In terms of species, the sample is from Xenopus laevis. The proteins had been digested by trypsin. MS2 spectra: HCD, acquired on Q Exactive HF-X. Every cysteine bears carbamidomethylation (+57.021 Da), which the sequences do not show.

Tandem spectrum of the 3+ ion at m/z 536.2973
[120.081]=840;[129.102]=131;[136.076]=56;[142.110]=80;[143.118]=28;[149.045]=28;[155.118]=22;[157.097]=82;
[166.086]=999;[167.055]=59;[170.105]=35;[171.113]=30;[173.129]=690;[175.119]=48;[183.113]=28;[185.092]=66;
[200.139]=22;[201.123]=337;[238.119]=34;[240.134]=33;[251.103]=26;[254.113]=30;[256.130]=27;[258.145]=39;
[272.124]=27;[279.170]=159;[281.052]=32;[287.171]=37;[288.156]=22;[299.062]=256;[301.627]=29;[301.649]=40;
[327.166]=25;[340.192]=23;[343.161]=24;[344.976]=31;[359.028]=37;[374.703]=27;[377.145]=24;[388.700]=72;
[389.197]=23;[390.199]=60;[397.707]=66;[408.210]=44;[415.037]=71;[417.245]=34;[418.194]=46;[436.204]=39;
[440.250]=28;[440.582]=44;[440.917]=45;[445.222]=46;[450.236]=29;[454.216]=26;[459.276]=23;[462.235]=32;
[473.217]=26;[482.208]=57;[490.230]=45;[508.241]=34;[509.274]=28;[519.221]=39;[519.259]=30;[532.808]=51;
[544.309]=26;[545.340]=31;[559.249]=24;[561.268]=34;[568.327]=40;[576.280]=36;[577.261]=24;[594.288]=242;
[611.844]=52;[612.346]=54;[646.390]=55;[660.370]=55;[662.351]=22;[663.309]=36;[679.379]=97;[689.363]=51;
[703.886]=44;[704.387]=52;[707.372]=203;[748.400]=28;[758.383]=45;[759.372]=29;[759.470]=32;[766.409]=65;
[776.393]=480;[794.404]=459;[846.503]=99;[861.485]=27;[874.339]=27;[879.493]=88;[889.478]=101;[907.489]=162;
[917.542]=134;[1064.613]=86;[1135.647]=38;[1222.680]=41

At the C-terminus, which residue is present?
Residue: arginine (R).

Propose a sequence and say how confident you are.
SISPSAFASLTKLER (confidence 99%)

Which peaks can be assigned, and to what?
175.119 -> y(1); 417.245 -> y(3); 545.340 -> y(4); 646.390 -> y(5); 759.470 -> y(6); 846.503 -> y(7); 917.542 -> y(8); 459.276 -> y(8) 2+; 1064.613 -> y(9); 532.808 -> y(9) 2+; 1135.647 -> y(10); 568.327 -> y(10) 2+; 1222.680 -> y(11); 611.844 -> y(11) 2+; 660.370 -> y(12) 2+; 440.582 -> y(12) 3+; 703.886 -> y(13) 2+; 201.123 -> b(2); 288.156 -> b(3); 183.113 -> b(2)-H2O; 173.129 -> a(2); 238.119 -> internal PSA-H2O; 254.113 -> internal SPS-H2O; 256.130 -> internal PSA; 272.124 -> internal SPS; 343.161 -> internal SPSA; 561.268 -> internal PSAFAS; 120.081 -> immonium F; 440.917 -> y(12) 3+ iso1; 612.346 -> y(11) 2+ iso1; 704.387 -> y(13) 2+ iso1